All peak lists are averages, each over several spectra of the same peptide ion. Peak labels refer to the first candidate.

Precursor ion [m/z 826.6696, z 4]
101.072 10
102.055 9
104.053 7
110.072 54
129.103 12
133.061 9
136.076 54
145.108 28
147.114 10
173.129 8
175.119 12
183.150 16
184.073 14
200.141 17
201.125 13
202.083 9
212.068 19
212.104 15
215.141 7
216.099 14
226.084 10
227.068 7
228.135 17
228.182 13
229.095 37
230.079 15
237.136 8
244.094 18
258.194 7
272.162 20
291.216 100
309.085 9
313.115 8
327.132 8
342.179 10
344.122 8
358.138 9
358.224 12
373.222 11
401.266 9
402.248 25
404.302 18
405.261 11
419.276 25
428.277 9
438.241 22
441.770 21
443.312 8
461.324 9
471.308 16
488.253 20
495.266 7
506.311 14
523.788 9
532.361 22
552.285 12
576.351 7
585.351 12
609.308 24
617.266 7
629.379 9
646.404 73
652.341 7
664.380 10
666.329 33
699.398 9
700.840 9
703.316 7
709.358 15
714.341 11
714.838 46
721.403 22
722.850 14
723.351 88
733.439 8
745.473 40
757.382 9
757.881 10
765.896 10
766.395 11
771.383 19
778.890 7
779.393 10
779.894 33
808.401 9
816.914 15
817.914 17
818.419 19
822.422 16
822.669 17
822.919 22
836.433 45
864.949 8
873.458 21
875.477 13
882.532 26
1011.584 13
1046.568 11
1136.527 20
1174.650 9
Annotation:
291.216	y1+ +K(itraq4)
419.276	y2+ +Q
532.361	y3+ +L
646.404	y4+ +N
745.473	y5+ +V
882.532	y6+ +H
441.770	y6++
1011.584	y7+ +E
1174.650	y8+ +Y
652.341	y9++ +E
766.395	y11++ +NN
816.914	y12++ +T
873.458	y13++ +I
258.194	b1+ +(itraq4)-I
373.222	b2+ +D
488.253	b3+ +D
875.477	b5+ +K(itraq4)D
438.241	b5++
495.266	b6++ +N
552.285	b7++ +N
609.308	b8++ +N
666.329	b9++ +N
723.351	b10++ +N
779.894	b11++ +I
836.433	b12++ +I
401.266	y2-H2O+
402.248	y2-NH3+
629.379	y4-NH3+
757.382	y11-H2O++
757.881	y11-NH3++
808.401	y12-NH3++
864.949	y13-NH3++
714.341	b10-H2O++
714.838	b10-NH3++
771.383	b11-NH3++
822.422	p-NH3++++
200.141	int(NI-CO)
202.083	int(DN-CO)
215.141	int(IT)
216.099	int(TN)
226.084	int(NE-H2O)
228.135	int(NI)
229.095	int(NN)
230.079	int(DN)
237.136	int(HV)
244.094	int(NE)
342.179	int(NNI)
344.122	int(DNN)
358.138	int(NNE)
101.072	imm Q
102.055	imm E
110.072	imm H
136.076	imm Y
145.108	intact tag
822.669	p-NH3++++ 13C
822.919	p-NH3++++ 13C2
Call: (itraq4)-IDDK(itraq4)DNNNNNIITNNEYEHVNLQK(itraq4), 0.99
Mods: an iTRAQ 4-plex tag on the N-terminus, an iTRAQ 4-plex tag on K4 and an iTRAQ 4-plex tag on K24 | Molecular formula: C131[13C]9H223N40[15N]3O49 | Theoretical neutral mass: 3302.6493 Da | Explained intensity: 70%

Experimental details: The analysed material came from Plasmodium falciparum. The peptide ions were fragmented by HCD.